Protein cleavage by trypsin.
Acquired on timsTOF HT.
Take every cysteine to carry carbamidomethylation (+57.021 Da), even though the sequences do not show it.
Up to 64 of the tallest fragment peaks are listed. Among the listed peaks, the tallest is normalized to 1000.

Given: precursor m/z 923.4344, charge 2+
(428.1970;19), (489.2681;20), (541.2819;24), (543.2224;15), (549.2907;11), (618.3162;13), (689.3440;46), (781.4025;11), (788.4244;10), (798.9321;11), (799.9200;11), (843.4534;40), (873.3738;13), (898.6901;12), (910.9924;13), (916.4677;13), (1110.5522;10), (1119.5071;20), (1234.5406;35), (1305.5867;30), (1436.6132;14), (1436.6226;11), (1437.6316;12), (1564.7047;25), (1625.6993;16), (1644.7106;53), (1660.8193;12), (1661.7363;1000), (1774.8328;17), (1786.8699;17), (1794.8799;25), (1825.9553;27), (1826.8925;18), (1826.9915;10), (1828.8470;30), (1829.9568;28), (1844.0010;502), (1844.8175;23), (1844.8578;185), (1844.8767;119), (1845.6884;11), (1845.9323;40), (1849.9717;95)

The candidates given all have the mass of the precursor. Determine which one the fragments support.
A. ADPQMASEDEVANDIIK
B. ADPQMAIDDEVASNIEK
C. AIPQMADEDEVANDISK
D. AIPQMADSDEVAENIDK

Which one? D, AIPQMADSDEVAENIDK.

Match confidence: firm
Peak labels:
- y15, 1661.7363
- y15-NH3, 1644.7106
- y6, 689.3440
- y11, 1234.5406
- y12, 1305.5867
- y14, 1564.7047
- b5, 541.2819
- y10, 1119.5071
- y4, 489.2681
- internal PQMA, 428.1970
- y16, 1774.8328
- internal PQMAD, 543.2224
- y5, 618.3162
- y13 M+1, 1437.6316
- y13, 1436.6226
- y7, 788.4244